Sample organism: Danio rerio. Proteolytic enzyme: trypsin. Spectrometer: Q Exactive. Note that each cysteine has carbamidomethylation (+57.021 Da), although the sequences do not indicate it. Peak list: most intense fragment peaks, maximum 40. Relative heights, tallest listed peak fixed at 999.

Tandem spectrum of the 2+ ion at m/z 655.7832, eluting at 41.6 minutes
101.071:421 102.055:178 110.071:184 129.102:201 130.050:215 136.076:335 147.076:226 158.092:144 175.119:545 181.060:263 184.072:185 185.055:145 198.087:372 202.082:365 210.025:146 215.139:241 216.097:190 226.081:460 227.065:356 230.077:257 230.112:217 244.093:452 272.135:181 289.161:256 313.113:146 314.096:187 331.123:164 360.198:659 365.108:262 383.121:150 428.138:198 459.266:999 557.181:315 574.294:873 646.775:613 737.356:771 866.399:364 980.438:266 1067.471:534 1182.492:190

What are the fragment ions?
175.119,y1+ +R
289.161,y2+ +N
360.198,y3+ +A
459.266,y4+ +V
574.294,y5+ +D
737.356,y6+ +Y
866.399,y7+ +E
980.438,y8+ +N
1067.471,y9+ +S
1182.492,y10+ +D
244.093,b2+ +QD
331.123,b3+ +S
158.092,y1-NH3+
272.135,y2-NH3+
226.081,b2-H2O+
227.065,b2-NH3+
313.113,b3-H2O+
314.096,b3-NH3+
428.138,b4-NH3+
557.181,b5-NH3+
101.071,a1+
216.097,a2+
646.775,precursor-H2O++
184.072,internal SN-H2O
202.082,internal SN
102.055,imm E
136.076,imm Y

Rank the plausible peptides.
QDSNEYDVANR - 0.99